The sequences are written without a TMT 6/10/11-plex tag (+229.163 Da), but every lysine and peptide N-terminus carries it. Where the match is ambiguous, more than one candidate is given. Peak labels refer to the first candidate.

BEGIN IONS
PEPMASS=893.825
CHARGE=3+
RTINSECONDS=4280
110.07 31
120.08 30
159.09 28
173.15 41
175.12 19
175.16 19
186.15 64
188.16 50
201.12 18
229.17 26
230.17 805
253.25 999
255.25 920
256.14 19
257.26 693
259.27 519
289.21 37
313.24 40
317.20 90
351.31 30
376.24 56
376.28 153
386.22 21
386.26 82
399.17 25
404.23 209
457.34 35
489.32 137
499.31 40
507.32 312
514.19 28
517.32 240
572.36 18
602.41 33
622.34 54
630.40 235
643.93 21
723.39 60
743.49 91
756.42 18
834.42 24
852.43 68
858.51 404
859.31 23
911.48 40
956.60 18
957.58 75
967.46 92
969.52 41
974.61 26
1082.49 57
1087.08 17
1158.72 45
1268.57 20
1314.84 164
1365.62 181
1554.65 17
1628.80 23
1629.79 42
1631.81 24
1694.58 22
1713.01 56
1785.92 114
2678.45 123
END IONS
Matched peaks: 376.28 y1 +K | 507.32 y2 +M | 622.34 y3 +D | 723.39 y4 +T | 852.43 y5 +E | 967.46 y6 +D | 1082.49 y7 +D | 1268.57 y8 +W | 1365.62 y9 +P | 911.48 y11++ +VK | 317.20 b1 +S | 404.23 b2 +S | 517.32 b3 +I | 630.40 b4 +L | 743.49 b5 +L | 858.51 b6 +D | 957.58 b7 +V | 1314.84 b8 +K | 1713.01 b11 +PWD | 1087.08 b15++ | 834.42 y5-H2O | 386.22 b2-H2O | 499.31 b3-H2O | 289.21 a1 | 376.24 a2 | 489.32 a3 | 602.41 a4 | 399.17 internal PWD | 514.19 internal PWDD | 572.36 internal DVK | 756.42 internal KPWD | 159.09 imm W | 230.17 cleaved tag
Best hit: SSILLDVKPWDDETDMK
Conf.: confident
Close rivals: none found
Modified residues: only the fixed ones
Explained intensity: 48%
Backbone bonds with an ion: 16 of 16
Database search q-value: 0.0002
Taxon: Pisum sativum
Measured neutral mass: 2678.453 Da

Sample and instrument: The biological material was derived from Lathyrus oleraceus subsp. oleraceus. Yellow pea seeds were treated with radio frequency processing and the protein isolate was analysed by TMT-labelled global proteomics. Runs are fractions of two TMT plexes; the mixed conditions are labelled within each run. Proteolysis was carried out with trypsin. The mass spectrometer was Q Exactive.